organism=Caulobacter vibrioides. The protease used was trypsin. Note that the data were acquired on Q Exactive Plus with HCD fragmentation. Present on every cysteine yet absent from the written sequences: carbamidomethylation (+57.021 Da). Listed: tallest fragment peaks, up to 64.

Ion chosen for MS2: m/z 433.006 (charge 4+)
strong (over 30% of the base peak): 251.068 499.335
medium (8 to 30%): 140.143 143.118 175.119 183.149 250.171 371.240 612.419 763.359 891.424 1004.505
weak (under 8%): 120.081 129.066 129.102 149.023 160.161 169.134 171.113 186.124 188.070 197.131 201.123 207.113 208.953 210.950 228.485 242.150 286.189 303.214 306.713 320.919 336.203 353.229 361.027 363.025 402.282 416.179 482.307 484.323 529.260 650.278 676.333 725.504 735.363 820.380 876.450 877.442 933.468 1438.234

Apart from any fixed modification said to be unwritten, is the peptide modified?
Modifications to report: none.

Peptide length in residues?
Number of residues: 16.

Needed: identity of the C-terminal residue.
It is lysine (K).

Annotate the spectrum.
303.214 y2 +RK | 402.282 y3 +V | 499.335 y4 +P | 250.171 y4^2 | 612.419 y5 +I | 306.713 y5^2 | 725.504 y6 +I | 129.066 b2 +AG | 242.150 b3 +I | 891.424 b9 | 1004.505 b10 +I | 129.102 y1-18 | 286.189 y2-17 | 482.307 y4-17 | 353.229 int(PVR) | 416.179 int(GKDD) | 120.081 imm F

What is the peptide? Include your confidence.
1. AGISFGKDDIIIPVRK, almost certain, 99%

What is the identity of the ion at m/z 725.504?
m/z 725.504 is due to y6, that is, the last 6 residues (IIPVRK), charge 1+.

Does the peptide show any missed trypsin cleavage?
The chain stayed uncut after K7 and R15, which makes 2.